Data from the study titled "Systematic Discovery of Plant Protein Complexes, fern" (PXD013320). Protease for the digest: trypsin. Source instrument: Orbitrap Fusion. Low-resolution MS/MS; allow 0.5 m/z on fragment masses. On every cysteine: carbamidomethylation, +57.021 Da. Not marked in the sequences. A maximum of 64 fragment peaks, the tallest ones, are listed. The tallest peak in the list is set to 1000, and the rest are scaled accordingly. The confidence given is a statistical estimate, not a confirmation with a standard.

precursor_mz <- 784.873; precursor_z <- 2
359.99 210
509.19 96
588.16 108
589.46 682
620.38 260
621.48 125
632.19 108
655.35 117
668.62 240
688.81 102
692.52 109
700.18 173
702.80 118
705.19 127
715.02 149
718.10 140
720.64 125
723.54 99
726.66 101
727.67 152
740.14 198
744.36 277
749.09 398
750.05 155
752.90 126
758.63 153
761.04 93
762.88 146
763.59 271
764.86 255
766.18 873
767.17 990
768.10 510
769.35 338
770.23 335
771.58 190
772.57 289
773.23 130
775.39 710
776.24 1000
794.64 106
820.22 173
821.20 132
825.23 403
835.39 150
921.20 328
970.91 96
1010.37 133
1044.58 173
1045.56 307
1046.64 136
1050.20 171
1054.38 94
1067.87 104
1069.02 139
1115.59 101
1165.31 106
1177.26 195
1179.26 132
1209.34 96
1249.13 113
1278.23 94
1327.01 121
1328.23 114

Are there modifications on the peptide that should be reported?
Yes. The peptide carries the following: oxidation on M9.

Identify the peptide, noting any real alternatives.
  QLYNETAEM[Oxidation]LGGAR	very strong

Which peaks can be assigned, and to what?
359.99 (y4), 720.64 (y13^2), 749.09 (y7 or b6), 775.39 (precursor-18^2), 820.22 (y8 or b7), 921.20 (y9), 1050.20 (y10), 1209.34 (b10)

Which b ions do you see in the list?
b10.